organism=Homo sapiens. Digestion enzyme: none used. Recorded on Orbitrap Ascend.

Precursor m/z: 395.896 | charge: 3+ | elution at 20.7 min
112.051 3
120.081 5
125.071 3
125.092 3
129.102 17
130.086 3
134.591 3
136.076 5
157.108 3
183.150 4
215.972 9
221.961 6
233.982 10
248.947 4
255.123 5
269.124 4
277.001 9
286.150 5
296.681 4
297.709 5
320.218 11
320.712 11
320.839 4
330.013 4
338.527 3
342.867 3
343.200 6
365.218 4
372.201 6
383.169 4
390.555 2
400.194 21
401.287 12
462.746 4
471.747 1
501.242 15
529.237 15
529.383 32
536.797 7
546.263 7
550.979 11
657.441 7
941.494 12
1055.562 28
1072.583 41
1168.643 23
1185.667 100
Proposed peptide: RENEQKRIL
P(correct): 0.99
Mods: none | Chemical formula: C49H88N18O16 | Monoisotopic mass: 1184.6626 Da | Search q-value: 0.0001 | Protein: Beta-catenin-like protein 1 (CTNNBL1, Q8WYA6) | Location: 549-557 | Protein's organism: Homo sapiens
Assigned peaks: 1185.667 precursor | 529.383 y4 | 400.194 b3 | 529.237 b4 | 501.242 a4 | 401.287 y3 | 941.494 b7 | 320.712 y5-NH3 2+ | 657.441 y5 | 372.201 a3 | 286.150 b2 | 383.169 b3-NH3 | 269.124 b2-NH3